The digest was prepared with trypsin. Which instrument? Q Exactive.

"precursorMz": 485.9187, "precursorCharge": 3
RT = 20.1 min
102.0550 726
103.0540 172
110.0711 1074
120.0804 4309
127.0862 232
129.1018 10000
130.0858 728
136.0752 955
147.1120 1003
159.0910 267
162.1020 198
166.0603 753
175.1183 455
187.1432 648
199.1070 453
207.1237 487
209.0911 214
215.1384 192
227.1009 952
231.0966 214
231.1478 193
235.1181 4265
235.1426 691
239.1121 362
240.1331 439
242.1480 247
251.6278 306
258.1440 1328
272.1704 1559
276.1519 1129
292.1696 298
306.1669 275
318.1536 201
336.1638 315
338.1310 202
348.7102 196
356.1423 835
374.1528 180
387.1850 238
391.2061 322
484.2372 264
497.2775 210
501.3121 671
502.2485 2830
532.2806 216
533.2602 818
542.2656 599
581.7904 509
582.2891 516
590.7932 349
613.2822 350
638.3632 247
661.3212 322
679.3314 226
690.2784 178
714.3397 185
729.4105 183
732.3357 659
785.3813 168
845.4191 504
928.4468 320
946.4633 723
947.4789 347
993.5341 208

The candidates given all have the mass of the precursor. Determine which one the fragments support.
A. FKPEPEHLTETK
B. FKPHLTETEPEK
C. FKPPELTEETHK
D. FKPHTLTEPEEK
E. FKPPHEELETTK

FKPHTLTEPEEK (D). Totals of matched b and y ions: 3 for A, 8 for B, 3 for C, 10 for D and 3 for E.

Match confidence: high
Ion assignments:
102.0550 imm. E
110.0711 imm. H
120.0804 imm. F
129.1018 y1-18
130.0858 y1-17
147.1120 y1
251.6278 y4(2+)
258.1440 y2-18
276.1519 y2
306.1669 b5(2+)
318.1536 int PHT-18
336.1638 int PHT
338.1310 int EPE-18
356.1423 int EPE
387.1850 y3-18
484.2372 y4-18
502.2485 y4
533.2602 y9-18(2+)
542.2656 y9(2+)
581.7904 b10-18(2+)
582.2891 b10-17(2+)
590.7932 b10(2+)
613.2822 y5-18
679.3314 int PHTLTE
732.3357 y6
845.4191 y7
928.4468 y8-18
946.4633 y8